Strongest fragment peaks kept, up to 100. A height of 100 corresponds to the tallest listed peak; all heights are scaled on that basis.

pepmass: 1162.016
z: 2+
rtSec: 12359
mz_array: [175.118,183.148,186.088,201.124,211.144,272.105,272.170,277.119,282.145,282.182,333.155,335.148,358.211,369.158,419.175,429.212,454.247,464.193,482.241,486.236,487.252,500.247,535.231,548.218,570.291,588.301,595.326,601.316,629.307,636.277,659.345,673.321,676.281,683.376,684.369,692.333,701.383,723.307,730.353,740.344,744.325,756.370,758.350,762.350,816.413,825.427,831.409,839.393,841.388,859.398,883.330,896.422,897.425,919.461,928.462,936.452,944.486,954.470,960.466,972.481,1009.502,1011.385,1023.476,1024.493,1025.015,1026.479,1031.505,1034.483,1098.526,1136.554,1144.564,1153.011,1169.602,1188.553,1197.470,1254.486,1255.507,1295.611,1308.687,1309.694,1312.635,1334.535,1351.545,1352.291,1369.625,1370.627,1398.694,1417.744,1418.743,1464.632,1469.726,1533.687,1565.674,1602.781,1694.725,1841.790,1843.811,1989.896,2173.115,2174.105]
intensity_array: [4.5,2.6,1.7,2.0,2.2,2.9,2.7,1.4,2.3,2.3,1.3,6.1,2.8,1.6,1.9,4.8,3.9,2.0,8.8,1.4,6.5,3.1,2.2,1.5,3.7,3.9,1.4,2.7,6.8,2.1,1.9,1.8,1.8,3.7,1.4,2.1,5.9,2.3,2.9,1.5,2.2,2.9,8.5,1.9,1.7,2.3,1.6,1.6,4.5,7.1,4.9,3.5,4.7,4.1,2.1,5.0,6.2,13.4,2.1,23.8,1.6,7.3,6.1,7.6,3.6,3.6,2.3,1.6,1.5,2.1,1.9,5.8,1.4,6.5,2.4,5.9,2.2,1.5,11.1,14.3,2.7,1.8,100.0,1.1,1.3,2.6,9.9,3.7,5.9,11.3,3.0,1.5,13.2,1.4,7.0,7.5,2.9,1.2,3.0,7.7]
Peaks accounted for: 175.118 y1 +R, 335.148 y2 +C(cam), 464.193 y3 +E, 535.231 y4 +A, 636.277 y5 +T, 723.307 y6 +S, 883.330 y7 +C(cam), 1011.385 y8 +Q, 1197.470 y9 +W, 1254.486 y10 +G, 1351.545 y11 +P, 676.281 y11(2+), 1464.632 y12 +L, 1565.674 y13 +T, 1694.725 y14 +E, 1841.790 y15 +F, 1026.479 y17(2+) +PI, 272.105 b2 +C(pyrocam)K, 369.158 b3 +P, 482.241 b4 +I, 629.307 b5 +F, 758.350 b6 +E, 859.398 b7 +T, 972.481 b8 +L, 1312.635 b11 +PGW, 1334.535 y11-17, 740.344 b6-18, 841.388 b7-18, 954.470 b8-18, 1295.611 b11-17, 454.247 a4, 601.316 a5, 730.353 a6, 831.409 a7, 944.486 a8, 1153.011 p-18(2+), 183.148 PI-28 internal, 211.144 PI internal, 277.119 FE internal, 358.211 PIF internal, 487.252 PIFE internal, 588.301 PIFET internal, 701.383 PIFETL internal
Best candidate: C(pyrocam)KPIFETLPGWQC(cam)STAEC(cam)R
Conf.: 0.75

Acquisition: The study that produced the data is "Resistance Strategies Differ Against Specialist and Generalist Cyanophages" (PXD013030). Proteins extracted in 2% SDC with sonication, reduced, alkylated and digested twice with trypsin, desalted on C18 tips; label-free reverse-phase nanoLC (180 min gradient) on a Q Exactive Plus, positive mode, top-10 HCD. Sample details: organism: Synechococcus; treatment: cyanophage infection. Protein digestion was performed with trypsin. Spectra were acquired by HCD fragmentation.